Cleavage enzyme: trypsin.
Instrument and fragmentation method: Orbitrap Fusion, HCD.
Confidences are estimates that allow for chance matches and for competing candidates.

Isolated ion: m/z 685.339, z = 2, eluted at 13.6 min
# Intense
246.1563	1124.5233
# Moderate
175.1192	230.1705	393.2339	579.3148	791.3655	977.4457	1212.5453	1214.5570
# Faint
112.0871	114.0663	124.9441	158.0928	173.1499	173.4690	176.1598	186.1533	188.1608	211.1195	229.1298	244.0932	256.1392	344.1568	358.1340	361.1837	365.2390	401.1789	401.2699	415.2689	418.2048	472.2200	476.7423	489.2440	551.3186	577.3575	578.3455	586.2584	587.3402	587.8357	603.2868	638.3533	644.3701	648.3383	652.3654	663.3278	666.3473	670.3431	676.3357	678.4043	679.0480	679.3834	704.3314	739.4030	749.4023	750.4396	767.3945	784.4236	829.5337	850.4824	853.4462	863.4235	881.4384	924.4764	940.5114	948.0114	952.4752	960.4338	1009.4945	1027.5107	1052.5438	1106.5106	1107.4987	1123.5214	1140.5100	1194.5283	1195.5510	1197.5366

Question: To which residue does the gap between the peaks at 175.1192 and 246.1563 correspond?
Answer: The residue matching the gap of 71.0371 is alanine (A), residue mass 71.0371.

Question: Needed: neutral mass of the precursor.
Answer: Take the m/z, subtract 1.00728, multiply what remains by 2, and you get 1368.663 Da.

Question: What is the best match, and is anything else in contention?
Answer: (+229.16)-YWSTNAGDAR [secure, 99%]

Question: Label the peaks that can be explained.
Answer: [(112.0871, "immonium R-NH3"), (158.0928, "y1-NH3"), (175.1192, "y1"), (229.1298, "y2-NH3"), (230.1705, "tag ion"), (244.0932, "AGD internal"), (246.1563, "y2"), (344.1568, "y3-NH3"), (358.1340, "NAGD internal"), (361.1837, "y3"), (365.2390, "a1"), (393.2339, "b1"), (401.1789, "y4-NH3"), (418.2048, "y4"), (472.2200, "y5-NH3"), (489.2440, "y5"), (551.3186, "a2"), (579.3148, "b2"), (586.2584, "y6-NH3"), (603.2868, "y6"), (638.3533, "a3"), (648.3383, "b3-H2O"), (666.3473, "b3"), (676.3357, "precursor-H2O^2"), (704.3314, "y7"), (739.4030, "a4"), (767.3945, "b4"), (791.3655, "y8"), (853.4462, "a5"), (863.4235, "b5-H2O"), (881.4384, "b5"), (924.4764, "a6"), (952.4752, "b6"), (977.4457, "y9"), (1009.4945, "b7"), (1106.5106, "b8-H2O"), (1107.4987, "b8-NH3"), (1124.5233, "b8"), (1195.5510, "b9")]

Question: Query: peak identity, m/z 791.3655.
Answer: Ion y8 is the peak at m/z 791.3655: the last 8 residues (STNAGDAR), charge 1+.